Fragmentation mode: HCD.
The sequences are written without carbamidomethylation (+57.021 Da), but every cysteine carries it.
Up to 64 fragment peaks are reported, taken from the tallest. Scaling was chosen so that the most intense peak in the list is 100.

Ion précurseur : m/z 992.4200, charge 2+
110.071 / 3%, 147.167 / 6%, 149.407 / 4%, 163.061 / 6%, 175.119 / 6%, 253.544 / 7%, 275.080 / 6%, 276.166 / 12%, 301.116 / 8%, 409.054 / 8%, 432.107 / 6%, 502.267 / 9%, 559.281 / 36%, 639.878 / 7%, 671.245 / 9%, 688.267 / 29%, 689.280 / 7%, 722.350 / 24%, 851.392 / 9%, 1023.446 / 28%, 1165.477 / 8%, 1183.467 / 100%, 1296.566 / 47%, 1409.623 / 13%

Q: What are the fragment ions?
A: 175.12 = y_1, 275.08 = int. NC, 276.17 = y_2, 301.12 = b_3, 502.27 = y_4, 559.28 = y_5, 671.25 = b_6-NH3, 688.27 = b_6, 722.35 = y_6, 851.39 = y_7, 1023.45 = y_9, 1165.48 = y_10-H2O, 1183.47 = y_10, 1296.57 = y_11, 1409.62 = y_12

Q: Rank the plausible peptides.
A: DANCNLICGDEYGPETR (prob. 90%)

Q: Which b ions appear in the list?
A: b3 and b6.

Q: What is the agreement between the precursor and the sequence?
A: The m/z calculates to 992.4122, so the error is +7.9 ppm.